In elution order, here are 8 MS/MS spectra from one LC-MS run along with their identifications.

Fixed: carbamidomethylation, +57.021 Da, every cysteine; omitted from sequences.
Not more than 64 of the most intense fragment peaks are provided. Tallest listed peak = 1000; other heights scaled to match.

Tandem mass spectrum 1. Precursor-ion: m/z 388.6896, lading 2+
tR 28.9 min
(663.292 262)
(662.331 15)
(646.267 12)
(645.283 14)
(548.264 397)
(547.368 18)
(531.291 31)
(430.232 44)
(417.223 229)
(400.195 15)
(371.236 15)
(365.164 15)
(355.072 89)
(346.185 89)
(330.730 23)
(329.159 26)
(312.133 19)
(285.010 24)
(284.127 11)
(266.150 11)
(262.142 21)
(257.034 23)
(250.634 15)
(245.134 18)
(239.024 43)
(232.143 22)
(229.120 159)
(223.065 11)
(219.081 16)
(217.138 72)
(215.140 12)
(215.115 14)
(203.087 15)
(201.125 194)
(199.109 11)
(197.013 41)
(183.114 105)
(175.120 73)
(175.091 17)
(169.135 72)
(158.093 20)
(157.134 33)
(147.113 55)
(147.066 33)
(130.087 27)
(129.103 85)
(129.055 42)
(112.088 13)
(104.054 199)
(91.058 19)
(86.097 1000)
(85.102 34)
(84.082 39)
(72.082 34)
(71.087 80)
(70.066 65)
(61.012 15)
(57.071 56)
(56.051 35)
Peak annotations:
  86.097 imm. L/I
  104.054 imm. M
  112.088 imm. R-NH3
  158.093 y1-NH3+
  175.091 int. MA-CO
  175.120 y1+
  201.125 a2+
  203.087 int. MA
  215.115 y2-NH3+
  229.120 b2+
  232.143 y2+
  329.159 y3-NH3+
  346.185 y3+
  400.195 y4-NH3+
  417.223 y4+
  548.264 y5+
  645.283 y6-H2O+
  646.267 y6-NH3+
  663.292 y6+
Best hit: LDMANGR (0.99)

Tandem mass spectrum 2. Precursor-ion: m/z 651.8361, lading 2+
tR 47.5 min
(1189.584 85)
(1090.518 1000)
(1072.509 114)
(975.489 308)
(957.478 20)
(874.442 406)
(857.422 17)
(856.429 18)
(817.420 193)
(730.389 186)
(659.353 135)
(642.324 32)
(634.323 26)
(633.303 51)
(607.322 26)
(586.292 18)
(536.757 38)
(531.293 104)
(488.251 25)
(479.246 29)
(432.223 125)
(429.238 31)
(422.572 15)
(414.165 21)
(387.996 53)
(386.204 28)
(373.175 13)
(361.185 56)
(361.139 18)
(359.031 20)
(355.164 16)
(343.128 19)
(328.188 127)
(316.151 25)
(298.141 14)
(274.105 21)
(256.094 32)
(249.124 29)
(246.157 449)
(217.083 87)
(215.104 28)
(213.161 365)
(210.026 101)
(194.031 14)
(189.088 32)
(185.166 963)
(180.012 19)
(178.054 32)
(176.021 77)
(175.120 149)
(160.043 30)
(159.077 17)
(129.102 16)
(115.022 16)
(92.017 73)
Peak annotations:
  159.077 int. TG
  175.120 y1+
  185.166 a2+
  189.088 int. DT-CO
  213.161 b2+
  215.104 int. VD
  217.083 int. DT
  246.157 y2+
  256.094 int. DTG-H2O
  274.105 int. DTG
  298.141 int. VDT-H2O
  316.151 int. VDT
  328.188 b3+
  361.139 int. DTGS
  361.185 y3+
  373.175 int. VDTG
  386.204 int. SAQV
  429.238 b4+
  432.223 y4+
  479.246 y10-H2O++
  488.251 y10++
  531.293 y5+
  536.757 y11-H2O++
  586.292 y12-H2O++
  642.324 y6-NH3+
  659.353 y6+
  730.389 y7+
  817.420 y8+
  856.429 y9-H2O+
  857.422 y9-NH3+
  874.442 y9+
  957.478 y10-H2O+
  975.489 y10+
  1072.509 y11-H2O+
  1090.518 y11+
  1189.584 y12+
Best hit: IVDTGSAQVADAR (0.99)

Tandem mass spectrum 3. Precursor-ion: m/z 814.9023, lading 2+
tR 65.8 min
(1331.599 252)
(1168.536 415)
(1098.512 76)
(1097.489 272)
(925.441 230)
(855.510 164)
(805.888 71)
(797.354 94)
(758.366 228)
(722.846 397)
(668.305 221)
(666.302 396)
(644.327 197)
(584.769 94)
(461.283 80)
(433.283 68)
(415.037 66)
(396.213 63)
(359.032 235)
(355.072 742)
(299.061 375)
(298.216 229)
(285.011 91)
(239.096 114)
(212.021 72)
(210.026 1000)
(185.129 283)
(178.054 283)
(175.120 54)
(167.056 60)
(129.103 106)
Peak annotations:
  175.120 y1+
  185.129 b2+
  298.216 b3+
  433.283 a4+
  461.283 b4+
  584.769 y11++
  666.302 y12++
  668.305 y6+
  722.846 y13++
  758.366 y14++
  797.354 y7+
  925.441 y8+
  1097.489 y10+
  1168.536 y11+
  1331.599 y12+
Best hit: LALYAGDKEGSGYER (0.99)

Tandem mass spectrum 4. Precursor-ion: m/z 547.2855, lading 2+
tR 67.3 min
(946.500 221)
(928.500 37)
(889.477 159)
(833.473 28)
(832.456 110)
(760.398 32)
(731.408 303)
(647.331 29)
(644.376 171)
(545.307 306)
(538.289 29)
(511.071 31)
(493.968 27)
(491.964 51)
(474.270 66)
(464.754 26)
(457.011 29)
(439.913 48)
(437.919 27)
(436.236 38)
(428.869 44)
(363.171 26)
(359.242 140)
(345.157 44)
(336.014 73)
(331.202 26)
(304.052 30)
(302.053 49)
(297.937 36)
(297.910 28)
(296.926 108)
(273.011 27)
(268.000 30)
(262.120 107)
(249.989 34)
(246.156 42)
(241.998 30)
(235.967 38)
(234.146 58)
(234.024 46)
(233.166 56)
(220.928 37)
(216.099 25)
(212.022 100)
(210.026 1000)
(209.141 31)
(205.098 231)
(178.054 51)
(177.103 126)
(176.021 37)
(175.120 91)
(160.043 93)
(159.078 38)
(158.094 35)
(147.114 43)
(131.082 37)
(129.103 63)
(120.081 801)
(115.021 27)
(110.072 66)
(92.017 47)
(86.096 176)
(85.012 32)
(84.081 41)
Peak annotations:
  86.096 imm. L/I
  120.081 imm. F
  131.082 int. GT-CO
  158.094 y1-NH3+
  159.078 int. GT
  175.120 y1+
  177.103 a2+
  205.098 b2+
  216.099 int. GGT
  246.156 y2+
  262.120 b3+
  345.157 b4-H2O+
  359.242 y3+
  363.171 b4+
  436.236 y9-H2O++
  474.270 y4+
  538.289 p-H2O++
  545.307 y5+
  644.376 y6+
  731.408 y7+
  832.456 y8+
  889.477 y9+
  946.500 y10+
Best hit: FGGTSVADIAR (0.99)

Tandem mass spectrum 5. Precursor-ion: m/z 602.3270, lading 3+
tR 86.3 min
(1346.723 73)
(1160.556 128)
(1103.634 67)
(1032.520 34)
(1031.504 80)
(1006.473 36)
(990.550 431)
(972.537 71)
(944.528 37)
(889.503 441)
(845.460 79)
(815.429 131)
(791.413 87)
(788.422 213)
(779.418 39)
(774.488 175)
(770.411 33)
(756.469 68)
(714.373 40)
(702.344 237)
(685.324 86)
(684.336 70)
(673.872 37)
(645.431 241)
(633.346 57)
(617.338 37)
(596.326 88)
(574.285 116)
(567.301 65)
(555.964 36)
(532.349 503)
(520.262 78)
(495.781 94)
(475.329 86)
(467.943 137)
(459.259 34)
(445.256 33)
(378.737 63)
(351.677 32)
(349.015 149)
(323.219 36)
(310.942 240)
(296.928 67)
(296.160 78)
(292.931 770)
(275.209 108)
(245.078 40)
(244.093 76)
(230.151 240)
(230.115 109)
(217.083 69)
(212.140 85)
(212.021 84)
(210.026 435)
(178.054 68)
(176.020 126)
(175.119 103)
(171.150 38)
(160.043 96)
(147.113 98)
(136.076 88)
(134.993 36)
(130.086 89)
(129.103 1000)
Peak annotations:
  129.103 y1-H2O+
  130.086 y1-NH3+
  147.113 y1+
  212.140 b2-H2O+
  217.083 int. TD
  230.115 int. TQ
  230.151 b2+
  244.093 int. QD
  245.078 int. DE
  275.209 y2+
  323.219 y6++
  351.677 b6++
  378.737 y7-H2O++
  445.256 y8++
  459.259 b4+
  475.329 y4+
  495.781 y9++
  532.349 y5+
  574.285 b5+
  596.326 p-H2O+++
  645.431 y6+
  684.336 b6-H2O+
  685.324 b6-NH3+
  702.344 b6+
  756.469 y7-H2O+
  779.418 y14-H2O++
  788.422 y14++
  815.429 b7+
  889.503 y8+
  972.537 y9-H2O+
  990.550 y9+
  1031.504 b9+
  1103.634 y10+
  1160.556 b10+
  1346.723 y12+
Best hit: TKTQDQLTDELGSLKK (0.99)

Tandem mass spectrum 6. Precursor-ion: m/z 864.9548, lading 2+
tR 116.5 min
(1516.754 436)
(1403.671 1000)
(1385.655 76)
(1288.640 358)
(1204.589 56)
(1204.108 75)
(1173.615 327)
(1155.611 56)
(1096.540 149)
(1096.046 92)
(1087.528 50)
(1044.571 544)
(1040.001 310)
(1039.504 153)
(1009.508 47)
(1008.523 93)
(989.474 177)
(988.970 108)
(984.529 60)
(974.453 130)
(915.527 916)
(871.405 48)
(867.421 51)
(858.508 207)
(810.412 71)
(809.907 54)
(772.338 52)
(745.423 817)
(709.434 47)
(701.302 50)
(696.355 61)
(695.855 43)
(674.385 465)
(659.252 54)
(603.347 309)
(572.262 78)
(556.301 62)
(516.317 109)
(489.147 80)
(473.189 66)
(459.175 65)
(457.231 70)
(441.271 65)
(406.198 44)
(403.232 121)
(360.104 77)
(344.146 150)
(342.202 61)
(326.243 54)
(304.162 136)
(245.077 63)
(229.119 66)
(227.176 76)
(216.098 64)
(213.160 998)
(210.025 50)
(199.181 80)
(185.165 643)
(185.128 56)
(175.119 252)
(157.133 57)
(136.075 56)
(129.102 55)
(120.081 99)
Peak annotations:
  157.133 int. LA-CO
  175.119 y1+
  185.128 int. LA
  185.165 a2+
  199.181 int. LI-CO
  213.160 b2+
  227.176 int. LI
  229.119 int. ID
  245.077 int. DE
  304.162 y2+
  326.243 b3+
  342.202 int. LID
  344.146 int. IDD
  360.104 int. DDE
  403.232 y3+
  441.271 b4+
  457.231 int. LIDD
  473.189 int. IDDE
  489.147 int. DDEE
  516.317 y4+
  556.301 b5+
  603.347 y5+
  674.385 y6+
  745.423 y7+
  858.508 y8+
  871.405 b8+
  915.527 y9+
  1044.571 y10+
  1155.611 y11-H2O+
  1173.615 y11+
  1288.640 y12+
  1385.655 y13-H2O+
  1403.671 y13+
  1516.754 y14+
Best hit: VLIDDEEGLAASLVER (0.99)

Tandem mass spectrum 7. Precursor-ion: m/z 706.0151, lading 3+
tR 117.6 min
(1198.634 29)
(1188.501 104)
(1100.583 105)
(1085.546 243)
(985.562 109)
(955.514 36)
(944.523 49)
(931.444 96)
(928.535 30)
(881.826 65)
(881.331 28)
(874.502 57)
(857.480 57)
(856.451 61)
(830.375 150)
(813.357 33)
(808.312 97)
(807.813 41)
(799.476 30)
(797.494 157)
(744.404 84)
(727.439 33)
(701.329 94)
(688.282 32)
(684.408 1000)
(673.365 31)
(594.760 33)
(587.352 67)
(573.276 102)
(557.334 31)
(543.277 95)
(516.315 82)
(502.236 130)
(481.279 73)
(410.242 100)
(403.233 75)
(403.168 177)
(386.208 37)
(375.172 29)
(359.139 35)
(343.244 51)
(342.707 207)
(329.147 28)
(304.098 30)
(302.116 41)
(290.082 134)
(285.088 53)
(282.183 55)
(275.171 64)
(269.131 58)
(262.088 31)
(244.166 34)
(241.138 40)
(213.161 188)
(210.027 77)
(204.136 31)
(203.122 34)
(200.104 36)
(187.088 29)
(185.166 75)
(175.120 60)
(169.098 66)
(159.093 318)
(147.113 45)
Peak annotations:
  147.113 y1+
  159.093 imm. W
  169.098 int. PA
  185.166 int. IV-CO
  200.104 int. AQ
  204.136 y2+
  213.161 int. IV
  262.088 a2+
  275.171 y3+
  282.183 int. IPA
  290.082 b2+
  302.116 int. WD
  304.098 int. DGM
  329.147 int. AQE
  342.707 y7++
  359.139 int. WDG
  375.172 a3+
  386.208 y4-NH3+
  403.168 b3+
  403.233 y4+
  410.242 int. PALQ
  481.279 int. PALQA
  502.236 b4+
  516.315 y5+
  573.276 b5+
  587.352 y6+
  684.408 y7+
  701.329 b6+
  797.494 y8+
  813.357 b7-NH3+
  830.375 b7+
  928.535 y9+
  985.562 y10+
  1100.583 y11+
  1188.501 b10+
Best hit: CEIVAQEWDGMIPALQAGK (0.99)

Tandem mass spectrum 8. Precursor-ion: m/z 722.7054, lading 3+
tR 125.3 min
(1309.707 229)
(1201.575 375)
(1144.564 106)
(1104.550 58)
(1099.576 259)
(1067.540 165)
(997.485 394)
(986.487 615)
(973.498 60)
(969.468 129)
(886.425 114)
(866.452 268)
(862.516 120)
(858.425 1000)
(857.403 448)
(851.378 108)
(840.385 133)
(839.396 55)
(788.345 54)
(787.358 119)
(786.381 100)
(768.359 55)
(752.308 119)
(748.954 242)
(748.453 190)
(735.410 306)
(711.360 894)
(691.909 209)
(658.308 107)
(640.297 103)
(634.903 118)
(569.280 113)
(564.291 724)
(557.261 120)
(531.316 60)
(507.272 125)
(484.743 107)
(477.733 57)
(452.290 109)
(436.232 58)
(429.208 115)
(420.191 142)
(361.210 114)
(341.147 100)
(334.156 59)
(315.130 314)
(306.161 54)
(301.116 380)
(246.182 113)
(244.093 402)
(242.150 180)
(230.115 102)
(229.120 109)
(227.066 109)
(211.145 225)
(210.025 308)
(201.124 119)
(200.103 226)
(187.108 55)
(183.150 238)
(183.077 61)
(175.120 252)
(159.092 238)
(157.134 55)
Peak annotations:
  175.120 y1+
  183.077 b2-NH3+
  183.150 int. PI-CO
  200.103 b2+
  201.124 int. DI-CO
  211.145 int. PI
  229.120 int. DI
  230.115 int. TQ
  242.150 int. LQ
  244.093 int. QD
  315.130 b3+
  436.232 y3+
  452.290 int. PILQ
  507.272 y4+
  557.261 b5+
  564.291 y5+
  640.297 b6-H2O+
  658.308 b6+
  711.360 y6+
  768.359 b7-H2O+
  839.396 b8-H2O+
  840.385 b8-NH3+
  857.403 b8+
  858.425 y7+
  969.468 y8-NH3+
  986.487 y8+
  1067.540 b10+
  1099.576 y9+
  1309.707 y11+
Best hit: AQDIETQAPILQFFGANFR (0.99)

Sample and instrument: The peptides come from proteins digested with trypsin. The instrument used was Q Exactive.